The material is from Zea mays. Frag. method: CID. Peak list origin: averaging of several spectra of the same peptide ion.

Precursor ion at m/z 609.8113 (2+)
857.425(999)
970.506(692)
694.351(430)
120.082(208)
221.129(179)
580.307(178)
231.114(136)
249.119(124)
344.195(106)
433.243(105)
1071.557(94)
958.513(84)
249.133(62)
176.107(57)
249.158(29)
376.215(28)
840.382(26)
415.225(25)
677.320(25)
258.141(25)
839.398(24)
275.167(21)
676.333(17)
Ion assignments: 275.167 y2 | 376.215 y3 | 433.243 y4 | 580.307 y5 | 694.351 y6 | 857.425 y7 | 970.506 y8 | 1071.557 y9 | 249.119 b2 | 258.141 y2-NH3 | 415.225 y4-H2O | 676.333 y6-H2O | 677.320 y6-NH3 | 839.398 y7-H2O | 840.382 y7-NH3 | 231.114 b2-H2O | 344.195 b3-H2O | 221.129 a2 | 120.082 immonium F
Candidates, best first: {"FTIYNFGTQK": "99%"}
Elemental formula: C58H83N13O16
Calculated mass: 1217.6081 Da
Order taken from the database: Q9-K10